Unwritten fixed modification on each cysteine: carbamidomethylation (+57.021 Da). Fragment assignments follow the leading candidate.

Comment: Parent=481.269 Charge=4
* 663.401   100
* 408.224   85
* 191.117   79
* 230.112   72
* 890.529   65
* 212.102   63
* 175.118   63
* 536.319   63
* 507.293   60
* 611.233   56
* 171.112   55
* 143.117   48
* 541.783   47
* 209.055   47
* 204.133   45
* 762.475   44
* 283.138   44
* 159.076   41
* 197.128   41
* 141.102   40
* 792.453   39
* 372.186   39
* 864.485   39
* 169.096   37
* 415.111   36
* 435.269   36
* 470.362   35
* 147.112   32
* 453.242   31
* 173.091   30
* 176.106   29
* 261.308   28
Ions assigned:
147.112	y1 +K
663.401	y6
762.475	y7 +V
890.529	y9 +GA
171.112	b2 +VA
453.242	b6-H2O
143.117	a2
212.102	int AGT-H2O
230.112	int AGT
Sequence: VAAGTALEAFTGAVTSSLKK - 90%
Bonds covered: 5 of 19; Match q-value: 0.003; From protein: HU, DNA-binding transcriptional regulator, beta subunit (hupB, A0A0K2G735); Protein positions: 19-38; Taxon: Nitrospira moscoviensis; Stretches of unproven order: V1-A2, A3-T11, G12-A13, T15-K19

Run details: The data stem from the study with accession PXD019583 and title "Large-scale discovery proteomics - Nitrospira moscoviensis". Sample species: Nitrospira moscoviensis. Recorded for this sample: run type: fraction series; strain: M-1; genome: NZ_CP011801.1; material: cells; medium: NOB mineral salts medium with nitrite; setting: membrane bioreactor, steady state; extract: soluble protein fraction, high pH reversed-phase fractionated; fraction: high pH fraction 8. The protease used was trypsin. Which instrument? Q Exactive.